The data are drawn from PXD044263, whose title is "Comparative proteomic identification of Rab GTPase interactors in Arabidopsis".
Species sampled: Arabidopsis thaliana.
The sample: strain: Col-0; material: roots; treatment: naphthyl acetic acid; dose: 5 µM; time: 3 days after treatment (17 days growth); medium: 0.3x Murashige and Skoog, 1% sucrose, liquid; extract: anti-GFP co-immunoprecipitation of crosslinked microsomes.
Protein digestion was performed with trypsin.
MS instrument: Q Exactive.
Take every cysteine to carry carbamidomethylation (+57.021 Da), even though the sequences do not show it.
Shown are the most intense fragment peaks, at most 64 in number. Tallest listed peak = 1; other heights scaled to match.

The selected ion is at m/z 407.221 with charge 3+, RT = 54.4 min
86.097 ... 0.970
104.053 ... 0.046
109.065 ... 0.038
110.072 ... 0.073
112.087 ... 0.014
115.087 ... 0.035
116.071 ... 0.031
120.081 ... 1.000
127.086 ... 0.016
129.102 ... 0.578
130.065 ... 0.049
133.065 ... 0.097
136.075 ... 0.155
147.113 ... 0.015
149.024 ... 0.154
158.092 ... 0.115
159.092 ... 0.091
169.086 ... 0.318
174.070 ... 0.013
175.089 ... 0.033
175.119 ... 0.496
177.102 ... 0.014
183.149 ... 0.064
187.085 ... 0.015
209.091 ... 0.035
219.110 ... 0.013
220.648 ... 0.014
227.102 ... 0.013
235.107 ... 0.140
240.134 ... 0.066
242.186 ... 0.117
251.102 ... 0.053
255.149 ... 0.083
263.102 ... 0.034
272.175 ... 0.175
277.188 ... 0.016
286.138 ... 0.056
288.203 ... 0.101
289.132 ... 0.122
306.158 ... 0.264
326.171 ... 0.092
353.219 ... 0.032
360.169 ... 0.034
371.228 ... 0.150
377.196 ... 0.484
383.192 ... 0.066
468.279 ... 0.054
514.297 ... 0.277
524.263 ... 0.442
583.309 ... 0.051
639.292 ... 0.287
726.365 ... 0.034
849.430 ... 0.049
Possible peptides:
1. LKEPLDFAMR - secure
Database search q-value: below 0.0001
Order not shown by the fragments: L1-K2
Fragment assignments: y1 = 175.119, y2 = 306.158, y3 = 377.196, y4 = 524.263, y5 = 639.292, y7 = 849.430, b2 = 242.186, b3 = 371.228, b4 = 468.279, y1-NH3 = 158.092, y2-NH3 = 289.132, y3-NH3 = 360.169, b3-H2O = 353.219, internal-EP-H2O = 209.091, internal-FA = 219.110, internal-EP = 227.102, internal-DF-CO = 235.107, internal-DF = 263.102, internal-PLD = 326.171, imm. L/I = 86.097, imm. M = 104.053, imm. R-NH3 = 112.087, imm. F = 120.081